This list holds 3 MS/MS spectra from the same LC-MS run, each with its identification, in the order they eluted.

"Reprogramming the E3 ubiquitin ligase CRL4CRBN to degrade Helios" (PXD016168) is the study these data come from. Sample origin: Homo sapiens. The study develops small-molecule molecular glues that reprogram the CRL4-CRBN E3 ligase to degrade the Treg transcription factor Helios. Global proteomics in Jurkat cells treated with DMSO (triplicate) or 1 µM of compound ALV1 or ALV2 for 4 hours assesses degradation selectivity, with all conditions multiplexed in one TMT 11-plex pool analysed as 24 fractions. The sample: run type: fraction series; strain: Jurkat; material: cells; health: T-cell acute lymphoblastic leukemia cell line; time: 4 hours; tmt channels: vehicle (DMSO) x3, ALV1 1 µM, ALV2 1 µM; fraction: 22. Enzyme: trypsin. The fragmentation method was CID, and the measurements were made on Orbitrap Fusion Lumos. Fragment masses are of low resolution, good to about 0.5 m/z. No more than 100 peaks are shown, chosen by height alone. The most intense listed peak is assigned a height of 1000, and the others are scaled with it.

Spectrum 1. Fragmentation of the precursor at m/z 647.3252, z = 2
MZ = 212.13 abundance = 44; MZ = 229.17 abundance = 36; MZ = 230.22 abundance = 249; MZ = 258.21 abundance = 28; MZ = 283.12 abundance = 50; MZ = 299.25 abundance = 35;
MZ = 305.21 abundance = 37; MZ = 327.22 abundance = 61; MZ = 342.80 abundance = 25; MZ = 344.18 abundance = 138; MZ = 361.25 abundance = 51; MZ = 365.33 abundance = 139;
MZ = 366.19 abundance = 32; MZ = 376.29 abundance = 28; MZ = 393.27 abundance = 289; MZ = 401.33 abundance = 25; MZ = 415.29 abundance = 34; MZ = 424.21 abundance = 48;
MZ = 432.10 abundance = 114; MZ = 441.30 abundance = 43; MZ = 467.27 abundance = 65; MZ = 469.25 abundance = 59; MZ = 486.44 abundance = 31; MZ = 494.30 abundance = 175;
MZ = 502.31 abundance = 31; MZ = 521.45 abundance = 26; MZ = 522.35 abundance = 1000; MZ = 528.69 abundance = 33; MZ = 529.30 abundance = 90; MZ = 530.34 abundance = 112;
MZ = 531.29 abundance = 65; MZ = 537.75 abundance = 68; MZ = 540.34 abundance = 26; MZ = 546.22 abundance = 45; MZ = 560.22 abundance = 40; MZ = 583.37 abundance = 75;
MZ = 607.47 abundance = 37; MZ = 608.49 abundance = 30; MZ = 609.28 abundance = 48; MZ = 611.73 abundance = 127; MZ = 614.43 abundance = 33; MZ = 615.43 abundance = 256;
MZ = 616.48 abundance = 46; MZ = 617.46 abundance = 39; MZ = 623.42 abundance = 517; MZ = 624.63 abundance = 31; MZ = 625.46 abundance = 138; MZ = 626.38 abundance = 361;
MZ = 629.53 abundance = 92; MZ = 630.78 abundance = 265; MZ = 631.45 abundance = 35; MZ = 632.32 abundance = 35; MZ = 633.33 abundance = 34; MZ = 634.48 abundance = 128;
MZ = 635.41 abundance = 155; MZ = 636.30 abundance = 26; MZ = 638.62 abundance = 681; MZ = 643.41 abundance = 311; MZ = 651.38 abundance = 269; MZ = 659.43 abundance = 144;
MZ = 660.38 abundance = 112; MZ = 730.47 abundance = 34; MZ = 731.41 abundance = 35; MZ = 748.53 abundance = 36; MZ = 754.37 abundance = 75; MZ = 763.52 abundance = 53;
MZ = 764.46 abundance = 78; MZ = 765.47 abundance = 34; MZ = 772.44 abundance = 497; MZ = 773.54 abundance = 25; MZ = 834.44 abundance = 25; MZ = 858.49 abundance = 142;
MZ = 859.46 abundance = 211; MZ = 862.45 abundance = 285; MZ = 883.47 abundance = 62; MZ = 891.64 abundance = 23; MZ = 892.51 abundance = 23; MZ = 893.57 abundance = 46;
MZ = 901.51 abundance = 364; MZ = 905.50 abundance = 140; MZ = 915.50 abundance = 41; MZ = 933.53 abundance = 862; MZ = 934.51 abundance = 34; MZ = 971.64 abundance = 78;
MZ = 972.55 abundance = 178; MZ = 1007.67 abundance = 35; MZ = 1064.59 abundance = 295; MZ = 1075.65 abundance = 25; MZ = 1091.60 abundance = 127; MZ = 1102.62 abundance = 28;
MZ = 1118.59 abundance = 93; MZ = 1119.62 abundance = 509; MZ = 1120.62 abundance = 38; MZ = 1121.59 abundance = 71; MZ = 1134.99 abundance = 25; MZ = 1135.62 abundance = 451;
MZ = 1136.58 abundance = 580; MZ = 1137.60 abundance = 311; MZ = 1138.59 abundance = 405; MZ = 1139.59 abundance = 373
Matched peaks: y2 +WR = 361.25 | y5 +PNA = 643.41 | y6 +E = 772.44 | y7 +E = 901.51 | b1 +(tmt)-Y = 393.27 | b2 +E = 522.35 | b3 +E = 651.38 | b4 +P = 748.53 | b5 +N = 862.45 | b6 +A = 933.53 | b7 +W = 1119.62 | y2-NH3 = 344.18 | y3-NH3 = 415.29 | y4-NH3 = 529.30 | y5-NH3 = 626.38 | y6-H2O = 754.37 | y7-H2O = 883.47 | b4-H2O = 730.47 | b6-H2O = 915.50 | b7-NH3 = 1102.62 | a1 = 365.33 | a2 = 494.30 | a3 = 623.42 | a6 = 905.50 | a7 = 1091.60 | precursor-H2O^2 = 638.62 | y6 iso1 = 773.54 | b6 iso1 = 934.51 | b7 iso1 = 1120.62
Proposed sequence: (tmt)-YEEPNAWR
Probability: 99%
Modifications: a TMT 6/10/11-plex tag on the N-terminus; Calculated monoisotopic mass: 1292.6352 Da; Precursor error: +0.5 ppm; From protein: ATP-dependent RNA helicase DHX8 (DHX8, Q14562)

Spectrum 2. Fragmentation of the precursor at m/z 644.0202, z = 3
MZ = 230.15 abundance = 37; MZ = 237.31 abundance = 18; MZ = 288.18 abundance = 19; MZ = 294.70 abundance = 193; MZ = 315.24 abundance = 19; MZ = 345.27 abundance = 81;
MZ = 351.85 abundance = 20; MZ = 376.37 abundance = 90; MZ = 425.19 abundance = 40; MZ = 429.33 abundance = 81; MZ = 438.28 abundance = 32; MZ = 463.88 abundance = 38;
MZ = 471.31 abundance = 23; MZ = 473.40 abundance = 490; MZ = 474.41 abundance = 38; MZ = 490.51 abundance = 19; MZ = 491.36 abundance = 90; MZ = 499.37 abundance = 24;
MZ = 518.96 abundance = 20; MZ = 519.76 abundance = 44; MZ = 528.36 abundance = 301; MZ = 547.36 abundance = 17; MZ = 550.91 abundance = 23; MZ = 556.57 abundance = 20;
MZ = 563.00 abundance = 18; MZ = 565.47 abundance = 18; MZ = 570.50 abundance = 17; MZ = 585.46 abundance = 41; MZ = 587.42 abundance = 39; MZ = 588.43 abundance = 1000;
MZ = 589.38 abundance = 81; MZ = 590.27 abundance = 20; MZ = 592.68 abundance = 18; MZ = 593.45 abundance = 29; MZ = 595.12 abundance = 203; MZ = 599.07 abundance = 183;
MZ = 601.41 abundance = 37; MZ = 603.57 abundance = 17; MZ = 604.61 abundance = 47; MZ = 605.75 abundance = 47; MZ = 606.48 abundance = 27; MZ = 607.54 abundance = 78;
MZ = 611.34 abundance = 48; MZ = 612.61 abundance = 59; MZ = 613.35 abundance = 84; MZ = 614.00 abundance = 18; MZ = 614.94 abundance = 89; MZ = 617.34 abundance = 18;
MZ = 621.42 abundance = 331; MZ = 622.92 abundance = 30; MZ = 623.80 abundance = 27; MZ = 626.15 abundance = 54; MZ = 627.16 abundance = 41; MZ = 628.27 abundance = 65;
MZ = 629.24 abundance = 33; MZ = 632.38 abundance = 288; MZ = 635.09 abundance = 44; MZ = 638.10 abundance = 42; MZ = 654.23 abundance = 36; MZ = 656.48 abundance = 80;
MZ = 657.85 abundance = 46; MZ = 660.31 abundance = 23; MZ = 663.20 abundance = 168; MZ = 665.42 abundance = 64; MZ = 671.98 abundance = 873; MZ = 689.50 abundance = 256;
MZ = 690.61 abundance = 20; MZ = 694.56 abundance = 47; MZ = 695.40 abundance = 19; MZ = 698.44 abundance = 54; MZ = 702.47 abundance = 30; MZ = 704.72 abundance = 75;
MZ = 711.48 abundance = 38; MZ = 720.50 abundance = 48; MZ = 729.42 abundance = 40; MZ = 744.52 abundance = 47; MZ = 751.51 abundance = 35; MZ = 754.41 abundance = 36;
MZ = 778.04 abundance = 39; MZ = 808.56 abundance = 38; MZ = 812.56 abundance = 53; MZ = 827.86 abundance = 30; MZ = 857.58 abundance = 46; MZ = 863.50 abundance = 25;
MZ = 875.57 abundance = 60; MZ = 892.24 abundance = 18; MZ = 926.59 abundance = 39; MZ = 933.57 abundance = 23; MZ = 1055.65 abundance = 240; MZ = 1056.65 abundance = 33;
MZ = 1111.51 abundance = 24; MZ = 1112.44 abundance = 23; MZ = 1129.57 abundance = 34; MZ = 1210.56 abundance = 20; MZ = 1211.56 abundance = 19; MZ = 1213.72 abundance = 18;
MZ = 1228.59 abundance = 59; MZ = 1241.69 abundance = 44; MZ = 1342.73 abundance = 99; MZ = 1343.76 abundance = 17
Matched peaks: y1 +K(tmt) = 376.37 | y2 +D = 491.36 | y3 +P = 588.43 | y3^2 = 294.70 | y4 +T = 689.50 | y4^2 = 345.27 | y5 +W = 875.57 | y5^2 = 438.28 | b2 +(tmt)-QL = 471.31 | b3 +N = 585.46 | b4 +L = 698.44 | b5 +N = 812.56 | b6 +N = 926.59 | b6^2 = 463.88 | b7 +E = 1055.65 | b7^2 = 528.36 | b8 +W = 1241.69 | b8^2 = 621.42 | b9 +T = 1342.73 | b9^2 = 671.98 | b10^2 +P = 720.50 | y2-H2O = 473.40 | y5-H2O = 857.58 | b9-H2O^2 = 663.20 | y3 iso1 = 589.38 | y4 iso1 = 690.61 | b7 iso1 = 1056.65 | b9 iso1 = 1343.76
Proposed sequence: (tmt)-QLNLNNEWTPDK(tmt)
Probability: 99%
Modifications: a TMT 6/10/11-plex tag on the N-terminus and a TMT 6/10/11-plex tag on K12; Calculated monoisotopic mass: 1929.0362 Da; Precursor error: +1.3 ppm; From protein: Volume-regulated anion channel subunit LRRC8C (LRRC8C, Q8TDW0)

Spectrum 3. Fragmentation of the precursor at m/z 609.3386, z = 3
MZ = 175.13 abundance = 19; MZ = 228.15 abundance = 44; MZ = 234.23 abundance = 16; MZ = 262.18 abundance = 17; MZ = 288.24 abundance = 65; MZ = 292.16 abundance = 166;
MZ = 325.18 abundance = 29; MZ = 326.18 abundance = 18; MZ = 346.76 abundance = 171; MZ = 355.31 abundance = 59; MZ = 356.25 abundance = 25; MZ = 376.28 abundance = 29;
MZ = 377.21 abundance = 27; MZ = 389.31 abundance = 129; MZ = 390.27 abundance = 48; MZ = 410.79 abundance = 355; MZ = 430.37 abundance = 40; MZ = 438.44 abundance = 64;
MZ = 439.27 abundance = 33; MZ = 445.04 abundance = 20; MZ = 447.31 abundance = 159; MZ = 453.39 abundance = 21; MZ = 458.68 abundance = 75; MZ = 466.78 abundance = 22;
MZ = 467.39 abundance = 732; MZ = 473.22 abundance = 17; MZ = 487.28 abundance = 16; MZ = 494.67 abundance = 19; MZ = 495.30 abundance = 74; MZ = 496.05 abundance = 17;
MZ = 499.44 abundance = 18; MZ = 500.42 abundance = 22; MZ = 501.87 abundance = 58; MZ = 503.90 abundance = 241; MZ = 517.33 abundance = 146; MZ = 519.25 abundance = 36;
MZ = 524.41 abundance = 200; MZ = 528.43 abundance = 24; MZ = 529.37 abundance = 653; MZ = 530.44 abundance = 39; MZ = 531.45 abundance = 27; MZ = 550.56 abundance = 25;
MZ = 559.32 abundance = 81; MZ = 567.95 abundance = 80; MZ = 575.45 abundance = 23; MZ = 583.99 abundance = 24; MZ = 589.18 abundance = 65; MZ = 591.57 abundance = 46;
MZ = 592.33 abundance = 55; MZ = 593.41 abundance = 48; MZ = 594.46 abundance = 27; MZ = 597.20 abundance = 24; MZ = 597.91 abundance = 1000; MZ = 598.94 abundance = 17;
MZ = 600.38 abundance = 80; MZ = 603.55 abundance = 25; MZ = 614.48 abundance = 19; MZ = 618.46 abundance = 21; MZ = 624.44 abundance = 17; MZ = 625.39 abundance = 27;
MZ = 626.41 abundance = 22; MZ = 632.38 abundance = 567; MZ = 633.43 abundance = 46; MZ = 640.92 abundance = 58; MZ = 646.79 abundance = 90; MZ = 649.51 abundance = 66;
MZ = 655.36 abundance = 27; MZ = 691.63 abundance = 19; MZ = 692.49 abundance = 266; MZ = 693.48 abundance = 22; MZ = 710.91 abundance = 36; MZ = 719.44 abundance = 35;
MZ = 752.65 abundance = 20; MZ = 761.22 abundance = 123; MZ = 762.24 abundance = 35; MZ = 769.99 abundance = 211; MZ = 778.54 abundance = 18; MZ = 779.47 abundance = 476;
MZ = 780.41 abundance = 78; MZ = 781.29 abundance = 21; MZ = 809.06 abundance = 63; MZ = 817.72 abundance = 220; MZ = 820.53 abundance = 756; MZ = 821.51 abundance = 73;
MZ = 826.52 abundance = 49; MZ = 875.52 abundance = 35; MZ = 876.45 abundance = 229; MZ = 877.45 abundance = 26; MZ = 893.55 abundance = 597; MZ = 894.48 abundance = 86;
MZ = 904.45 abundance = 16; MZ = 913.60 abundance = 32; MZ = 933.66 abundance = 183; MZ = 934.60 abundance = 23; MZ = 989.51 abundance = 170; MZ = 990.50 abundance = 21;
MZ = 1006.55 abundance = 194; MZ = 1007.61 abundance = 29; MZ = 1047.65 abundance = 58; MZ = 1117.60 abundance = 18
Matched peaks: y2 +LR = 288.24 | y3 +T = 389.31 | y4 +Q = 517.33 | y5 +D = 632.38 | y6 +F = 779.47 | y7 +N = 893.55 | y7^2 = 447.31 | y8 +L = 1006.55 | y8^2 = 503.90 | y9^2 +Q = 567.95 | y10^2 +Y = 649.51 | b2 +(tmt)-SL = 430.37 | b3 +V = 529.37 | b4 +Y = 692.49 | b4^2 = 346.76 | b5 +Q = 820.53 | b5^2 = 410.79 | b6 +L = 933.66 | b6^2 = 467.39 | b7 +N = 1047.65 | b7^2 = 524.41 | b8^2 +F = 597.91 | b9^2 +D = 655.36 | b10^2 +Q = 719.44 | b11^2 +T = 769.99 | b12^2 +L = 826.52 | y7-H2O = 875.52 | y7-NH3 = 876.45 | y8-NH3 = 989.51 | b11-H2O^2 = 761.22 | b12-H2O^2 = 817.72 | b3 iso1 = 530.44 | y5 iso1 = 633.43 | b4 iso1 = 693.48 | y6 iso1 = 780.41 | b5 iso1 = 821.51 | y7-NH3 iso1 = 877.45 | y7 iso1 = 894.48 | b6 iso1 = 934.60 | y8-NH3 iso1 = 990.50 | y8 iso1 = 1007.61
Proposed sequence: (tmt)-SLVYQLNFDQTLR
Probability: 99%
Modifications: a TMT 6/10/11-plex tag on the N-terminus; Calculated monoisotopic mass: 1824.9937 Da; Precursor error: +0.2 ppm; From protein: Alpha-1,6-mannosyl-glycoprotein 2-beta-N-acetylglucosaminyltransferase (MGAT2, Q10469)